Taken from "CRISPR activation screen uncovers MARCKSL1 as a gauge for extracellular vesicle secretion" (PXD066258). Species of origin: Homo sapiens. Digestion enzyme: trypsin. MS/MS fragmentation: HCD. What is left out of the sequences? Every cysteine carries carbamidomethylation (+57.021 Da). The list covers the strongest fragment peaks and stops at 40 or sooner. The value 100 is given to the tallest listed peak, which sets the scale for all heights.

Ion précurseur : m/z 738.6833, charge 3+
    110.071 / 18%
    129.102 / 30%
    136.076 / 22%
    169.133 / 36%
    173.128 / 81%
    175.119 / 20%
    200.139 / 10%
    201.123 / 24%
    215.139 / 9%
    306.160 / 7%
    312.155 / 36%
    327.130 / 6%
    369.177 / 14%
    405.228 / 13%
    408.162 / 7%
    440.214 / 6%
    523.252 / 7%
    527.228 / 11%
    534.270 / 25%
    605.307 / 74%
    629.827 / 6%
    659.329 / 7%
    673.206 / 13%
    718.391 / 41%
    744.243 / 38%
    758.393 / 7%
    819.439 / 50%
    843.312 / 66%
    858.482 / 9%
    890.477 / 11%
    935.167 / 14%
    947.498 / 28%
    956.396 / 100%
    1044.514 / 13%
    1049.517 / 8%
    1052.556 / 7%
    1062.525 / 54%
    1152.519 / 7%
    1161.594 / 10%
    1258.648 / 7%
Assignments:
175.119  y1
306.160  y2
405.228  y3
534.270  y4
605.307  y5
718.391  y6
819.439  y7
890.477  y8
947.498  y9
1062.525  y10
1161.594  y11
1258.648  y12
629.827  y12++
673.206  b5
744.243  b6
843.312  b7
956.396  b8
527.228  b9++
1152.519  b10
1044.514  y10-H2O
523.252  y10-NH3++
215.139  internal-TL
312.155  internal-PVD
369.177  internal-PVDG
440.214  internal-PVDGA
110.071  immonium H
Call: DCMEHAVLPVDGATLAEVMR (high)
Mods: only the fixed ones
Chemical formula: C92H152N26O31S3
Matched intensity: 72%
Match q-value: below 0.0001
Protein match: Clustered mitochondria protein homolog (CLUH, O75153)
Location: 761-780
Organism: Homo sapiens
Residues whose order the peaks leave open: D1-H5